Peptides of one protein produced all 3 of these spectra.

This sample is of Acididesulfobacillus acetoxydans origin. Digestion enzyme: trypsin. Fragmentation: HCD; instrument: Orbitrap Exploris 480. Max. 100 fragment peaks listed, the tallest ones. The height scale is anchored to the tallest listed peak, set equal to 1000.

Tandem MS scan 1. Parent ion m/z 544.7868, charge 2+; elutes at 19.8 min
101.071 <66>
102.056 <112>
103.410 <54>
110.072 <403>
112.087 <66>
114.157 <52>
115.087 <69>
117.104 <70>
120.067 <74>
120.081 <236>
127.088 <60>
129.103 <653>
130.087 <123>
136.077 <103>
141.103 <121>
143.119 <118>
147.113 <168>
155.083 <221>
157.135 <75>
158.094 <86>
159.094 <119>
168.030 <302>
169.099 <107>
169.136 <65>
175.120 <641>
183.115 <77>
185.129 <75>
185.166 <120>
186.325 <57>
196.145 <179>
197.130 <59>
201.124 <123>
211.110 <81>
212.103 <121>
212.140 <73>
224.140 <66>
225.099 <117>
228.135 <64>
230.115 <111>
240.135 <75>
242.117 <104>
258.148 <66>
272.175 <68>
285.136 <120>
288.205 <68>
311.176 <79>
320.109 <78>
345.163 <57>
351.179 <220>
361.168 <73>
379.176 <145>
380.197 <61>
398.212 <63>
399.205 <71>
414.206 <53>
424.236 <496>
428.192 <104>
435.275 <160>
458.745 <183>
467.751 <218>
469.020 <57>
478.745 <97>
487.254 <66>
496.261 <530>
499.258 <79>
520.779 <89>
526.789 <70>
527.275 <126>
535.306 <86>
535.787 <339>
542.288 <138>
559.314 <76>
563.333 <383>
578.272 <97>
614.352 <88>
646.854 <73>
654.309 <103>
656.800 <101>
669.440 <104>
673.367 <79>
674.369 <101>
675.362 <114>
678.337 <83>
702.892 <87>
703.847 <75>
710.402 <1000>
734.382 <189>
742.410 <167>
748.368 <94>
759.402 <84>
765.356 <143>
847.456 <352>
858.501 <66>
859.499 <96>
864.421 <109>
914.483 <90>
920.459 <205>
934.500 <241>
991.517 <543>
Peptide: PGSHFQFLR (confidence 0.99)
Peak assignments:
y5: 710.40
y1: 175.12
y8: 991.52
y8^2: 496.26
y6^2: 424.24
immonium H: 110.07
y4: 563.33
y6: 847.46
prec-18^2: 535.79
y7: 934.50
immonium F: 120.08
b2: 155.08
a4: 351.18
y7^2: 467.75
y7-18^2: 458.75
y3: 435.28
b4: 379.18
internal HF: 285.14
internal SH: 225.10
b3: 242.12
b6: 654.31
y1-17: 158.09
b4-18: 361.17
y2: 288.21
y8-18^2: 487.25
immonium Q: 101.07
immonium R-17: 112.09
a2: 127.09

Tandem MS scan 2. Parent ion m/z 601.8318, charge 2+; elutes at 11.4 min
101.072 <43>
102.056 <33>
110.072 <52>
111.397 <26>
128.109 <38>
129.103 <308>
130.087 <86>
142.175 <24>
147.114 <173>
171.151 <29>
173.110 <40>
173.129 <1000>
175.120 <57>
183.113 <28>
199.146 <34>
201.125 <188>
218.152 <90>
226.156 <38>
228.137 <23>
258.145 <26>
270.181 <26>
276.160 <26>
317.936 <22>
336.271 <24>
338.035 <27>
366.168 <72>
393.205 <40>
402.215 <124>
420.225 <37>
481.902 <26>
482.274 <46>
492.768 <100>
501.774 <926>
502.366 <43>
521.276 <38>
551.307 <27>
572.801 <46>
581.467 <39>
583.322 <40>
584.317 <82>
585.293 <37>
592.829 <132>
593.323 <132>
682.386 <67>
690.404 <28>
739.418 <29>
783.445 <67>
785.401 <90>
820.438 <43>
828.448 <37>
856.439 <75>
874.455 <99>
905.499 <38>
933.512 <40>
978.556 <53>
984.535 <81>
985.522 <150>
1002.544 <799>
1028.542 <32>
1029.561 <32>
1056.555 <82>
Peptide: TVPLRDTW[Oxidation]AK (confidence 0.90)
Peak assignments:
a2: 173.13
y8^2: 501.77
y8: 1002.54
y1-18: 129.10
b2: 201.13
y1: 147.11
b8: 985.52
prec-17^2: 593.32
prec-18^2: 592.83
y3-18: 402.22
y8-18^2: 492.77
internal PLRDTW[Oxidation]: 785.40
y2: 218.15
y1-17: 130.09
b9: 1056.56
y8-18: 984.54
b6: 682.39
b7: 783.45
internal PLRD: 482.27
internal PLRDT: 583.32
y4: 521.28
y7: 905.50
y3: 420.23
b2-18: 183.11
y9^2: 551.31
a3: 270.18

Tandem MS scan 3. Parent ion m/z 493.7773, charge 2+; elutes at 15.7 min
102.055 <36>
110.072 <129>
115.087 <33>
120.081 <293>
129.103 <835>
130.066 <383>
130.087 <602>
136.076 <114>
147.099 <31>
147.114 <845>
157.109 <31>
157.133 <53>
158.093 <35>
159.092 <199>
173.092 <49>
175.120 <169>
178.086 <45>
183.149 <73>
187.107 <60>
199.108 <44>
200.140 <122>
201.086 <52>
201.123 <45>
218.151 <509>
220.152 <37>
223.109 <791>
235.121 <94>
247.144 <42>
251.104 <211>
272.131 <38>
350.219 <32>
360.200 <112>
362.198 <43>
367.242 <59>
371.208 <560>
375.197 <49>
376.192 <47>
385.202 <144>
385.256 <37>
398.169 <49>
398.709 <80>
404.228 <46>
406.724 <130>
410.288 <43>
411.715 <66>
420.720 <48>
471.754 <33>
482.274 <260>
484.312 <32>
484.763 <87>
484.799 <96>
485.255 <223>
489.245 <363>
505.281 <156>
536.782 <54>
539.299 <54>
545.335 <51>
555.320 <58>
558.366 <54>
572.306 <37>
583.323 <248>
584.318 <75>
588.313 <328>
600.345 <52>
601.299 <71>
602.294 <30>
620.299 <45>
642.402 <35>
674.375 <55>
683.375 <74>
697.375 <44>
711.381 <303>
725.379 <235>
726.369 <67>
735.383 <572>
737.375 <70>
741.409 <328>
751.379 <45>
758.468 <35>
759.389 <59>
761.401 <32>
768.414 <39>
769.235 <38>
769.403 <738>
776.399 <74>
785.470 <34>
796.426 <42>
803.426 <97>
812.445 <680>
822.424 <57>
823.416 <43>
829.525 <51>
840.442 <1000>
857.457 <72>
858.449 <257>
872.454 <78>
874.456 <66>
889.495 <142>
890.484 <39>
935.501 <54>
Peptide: PLRDTWAK (confidence 0.99)
Peak assignments:
b7: 840.44
y1: 147.11
y1-18: 129.10
b6: 769.40
a7: 812.45
y1-17: 130.09
y2: 218.15
a6: 741.41
b4: 482.27
b5: 583.32
prec-17^2: 485.26
immonium W: 159.09
y4: 505.28
b6^2: 385.20
y7: 889.50
y2-18: 200.14
prec-18^2: 484.76
y7-17: 872.45
y6: 776.40
a2: 183.15
b7-18^2: 411.72
y6-17: 759.39
b3: 367.24
b7-18: 822.42
b7^2: 420.72
b6-18^2: 376.19
y3: 404.23
y5: 620.30
b6-18: 751.38
y2-17: 201.12
b7-17: 823.42
b3-17: 350.22
y5-18: 602.29

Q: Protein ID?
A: Glutamine--tRNA ligase (glnS, A0A8S0VX68).

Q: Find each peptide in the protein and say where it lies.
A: PGSHFQFLR (528-536), TVPLRDTWAK (557-566), PLRDTWAK (559-566).

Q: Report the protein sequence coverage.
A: Residue count: 19 covered of 573 total (3%).